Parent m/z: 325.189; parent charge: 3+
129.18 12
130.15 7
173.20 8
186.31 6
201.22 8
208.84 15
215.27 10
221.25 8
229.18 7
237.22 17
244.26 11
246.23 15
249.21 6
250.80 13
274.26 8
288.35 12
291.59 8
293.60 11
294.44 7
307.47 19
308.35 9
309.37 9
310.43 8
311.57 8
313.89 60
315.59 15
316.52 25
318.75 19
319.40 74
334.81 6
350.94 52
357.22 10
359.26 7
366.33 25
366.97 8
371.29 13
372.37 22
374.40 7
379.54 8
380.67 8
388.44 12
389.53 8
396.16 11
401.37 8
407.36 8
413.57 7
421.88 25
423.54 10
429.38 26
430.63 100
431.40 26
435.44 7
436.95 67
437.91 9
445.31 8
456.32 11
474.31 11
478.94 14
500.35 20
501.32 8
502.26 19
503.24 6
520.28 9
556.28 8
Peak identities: 215.27 [y4^2+], 244.26 [y2], 246.23 [a2], 250.80 [y5^2+], 274.26 [b2], 307.47 [y6^2+], 319.40 [precursor-H2O^3+], 350.94 [y7^2+], 372.37 [y3], 407.36 [y8^2+], 429.38 [y4], 474.31 [b4], 500.35 [y5], 501.32 [y5 iso1]
Hits:
* C[Carbamidomethyl]LSLAGKPK (95%)
Modified residues: carbamidomethylation on C1; Elemental formula: C42H76N12O12S; Matched intensity: 29%; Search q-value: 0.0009; Precursor neutral mass: 972.545 Da; Residues the ladder does not order: P8-K9

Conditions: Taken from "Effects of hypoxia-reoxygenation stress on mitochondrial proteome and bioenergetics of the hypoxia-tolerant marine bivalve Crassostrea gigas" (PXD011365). Taxonomy: Magallana gigas. Sample conditions: material: gill mitochondria; extract: phosphoprotein-enriched mitochondrial proteins. Digestion: trypsin. Acquired with CID fragmentation. Fragments were measured at unit resolution, so match them within 0.5 m/z.